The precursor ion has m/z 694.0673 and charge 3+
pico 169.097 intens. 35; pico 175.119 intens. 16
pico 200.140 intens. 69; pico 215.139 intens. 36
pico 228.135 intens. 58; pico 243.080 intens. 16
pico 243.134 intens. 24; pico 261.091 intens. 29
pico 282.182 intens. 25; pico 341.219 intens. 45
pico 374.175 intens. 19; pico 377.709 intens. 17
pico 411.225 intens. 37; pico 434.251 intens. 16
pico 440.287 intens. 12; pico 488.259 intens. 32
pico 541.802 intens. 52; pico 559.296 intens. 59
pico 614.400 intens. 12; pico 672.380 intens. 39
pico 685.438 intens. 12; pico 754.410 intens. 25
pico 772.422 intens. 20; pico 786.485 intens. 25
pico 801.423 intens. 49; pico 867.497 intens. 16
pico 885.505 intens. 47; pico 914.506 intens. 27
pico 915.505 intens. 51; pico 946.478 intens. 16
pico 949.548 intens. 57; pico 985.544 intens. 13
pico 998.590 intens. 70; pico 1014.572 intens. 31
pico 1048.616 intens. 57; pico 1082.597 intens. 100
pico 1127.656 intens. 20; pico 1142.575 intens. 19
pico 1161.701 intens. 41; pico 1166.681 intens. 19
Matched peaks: 175.119 = y1 | 488.259 = y4 | 559.296 = y5 | 672.380 = y6 | 801.423 = y7 | 914.506 = y8 | 985.544 = y9 | 1082.597 = y10 | 541.802 = y10 2+ | 772.422 = b7 | 885.505 = b8 | 998.590 = b9 | 1166.681 = b11 | 754.410 = b7-H2O | 377.709 = b7-H2O 2+ | 867.497 = b8-H2O | 434.251 = b8-H2O 2+ | 169.097 = int. PA | 200.140 = int. VQ-CO | 215.139 = int. LE-CO | 228.135 = int. VQ | 243.134 = int. LE | 282.182 = int. IPA | 411.225 = int. PALE
Suggested sequence: [+42.0106]-KISSVQSIIPALELANAQR
ID confidence: uncertain
Could also be: none in contention
Precursor neutral mass: 2079.180 Da

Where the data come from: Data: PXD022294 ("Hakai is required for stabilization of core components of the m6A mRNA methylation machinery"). The sample was prepared from Drosophila melanogaster. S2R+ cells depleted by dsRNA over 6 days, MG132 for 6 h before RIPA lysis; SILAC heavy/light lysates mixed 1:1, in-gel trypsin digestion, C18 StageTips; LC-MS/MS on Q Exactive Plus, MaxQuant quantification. Sample conditions: strain: S2R+; material: cells; silac mix: Hakai knockdown (heavy) vs lacZ control knockdown (light), forward. Digestion of the proteins employed trypsin. MS instrument: Q Exactive Plus | fragmentation: HCD.